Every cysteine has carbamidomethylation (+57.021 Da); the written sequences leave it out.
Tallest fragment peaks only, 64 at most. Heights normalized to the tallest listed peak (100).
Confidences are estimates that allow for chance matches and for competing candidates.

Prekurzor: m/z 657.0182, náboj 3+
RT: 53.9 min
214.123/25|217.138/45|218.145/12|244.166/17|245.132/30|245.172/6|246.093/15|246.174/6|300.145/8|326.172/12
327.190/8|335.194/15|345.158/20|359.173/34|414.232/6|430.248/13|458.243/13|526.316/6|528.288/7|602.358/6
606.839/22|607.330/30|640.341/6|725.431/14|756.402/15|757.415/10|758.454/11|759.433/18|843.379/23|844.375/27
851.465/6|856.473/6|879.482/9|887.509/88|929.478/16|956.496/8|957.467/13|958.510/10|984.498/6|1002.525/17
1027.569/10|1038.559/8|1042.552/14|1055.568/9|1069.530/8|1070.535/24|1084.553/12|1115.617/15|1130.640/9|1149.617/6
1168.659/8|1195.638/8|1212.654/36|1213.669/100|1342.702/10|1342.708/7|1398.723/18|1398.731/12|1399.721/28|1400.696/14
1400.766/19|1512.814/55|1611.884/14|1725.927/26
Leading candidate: IMNVIGEPIDERGPISTK (prob. 0.99)
Molecular formula: C85H145N23O28S | Precursor error: -1.1 ppm | Share of listed intensity explained: 40% | Observed mass: 1968.033 Da
Assignments: 217.14: a2; 245.13: b2; 326.17: PID internal; 335.19: y3; 345.16: MNV internal; 359.17: b3; 430.25: a4; 458.24: b4; 602.36: y6; 606.84: y11++; 756.40: y14++; 758.45: y7; 887.51: y8; 984.50: y9-H2O; 1002.53: y9; 1115.62: y10; 1195.64: y11-NH3; 1212.65: y11; 1398.72: y13; 1399.72: y13 isotope

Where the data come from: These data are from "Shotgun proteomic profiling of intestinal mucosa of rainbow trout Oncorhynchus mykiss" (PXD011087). Taxonomy: Oncorhynchus mykiss. Experimental condition: material: posterior intestinal mucosa; treatment: Yersinia ruckeri biotype 1 (CSF007-82) bath exposure; time: 3 days post exposure; extract: FASP tryptic digest. The protease here was trypsin. The spectra were recorded on TripleTOF 5600.